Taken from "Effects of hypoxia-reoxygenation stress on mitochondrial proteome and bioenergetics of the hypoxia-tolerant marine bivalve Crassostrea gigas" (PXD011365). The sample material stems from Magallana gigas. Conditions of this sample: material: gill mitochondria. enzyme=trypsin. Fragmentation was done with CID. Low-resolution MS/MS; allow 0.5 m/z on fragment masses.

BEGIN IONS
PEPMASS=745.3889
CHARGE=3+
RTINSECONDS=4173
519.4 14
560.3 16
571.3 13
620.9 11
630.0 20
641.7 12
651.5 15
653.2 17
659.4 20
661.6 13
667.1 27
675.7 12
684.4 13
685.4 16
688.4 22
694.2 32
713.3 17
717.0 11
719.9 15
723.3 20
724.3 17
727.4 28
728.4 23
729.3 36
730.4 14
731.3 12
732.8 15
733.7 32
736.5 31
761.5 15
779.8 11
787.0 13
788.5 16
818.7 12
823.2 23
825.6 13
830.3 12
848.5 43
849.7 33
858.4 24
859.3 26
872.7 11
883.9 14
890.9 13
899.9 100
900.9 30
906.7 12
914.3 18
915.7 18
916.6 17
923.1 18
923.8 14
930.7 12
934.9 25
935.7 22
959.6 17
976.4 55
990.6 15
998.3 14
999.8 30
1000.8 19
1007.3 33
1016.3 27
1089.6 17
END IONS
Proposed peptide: SKNTEVTVASQLQSELDSLGK, probability 0.99
Modifications: none
Calculated mass: 2233.1438 Da
Matched intensity: 25%
Cleavages seen: 10 of 20
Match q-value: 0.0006
Neutral mass: 2233.145 Da
Residues the ladder does not order: S1-E5, T7-V8, S10-Q11, E15-L16, D17-L19, G20-K21
Labelled peaks:
  519.4 y5+
  761.5 y7+
  848.5 y8+
  976.4 y9+
  1089.6 y10+
  653.2 y12++
  688.4 y13++
  788.5 y15++
  560.3 b5+
  659.4 b6+
  630.0 b12++
  694.2 b13++
  858.4 b16++
  1016.3 b19++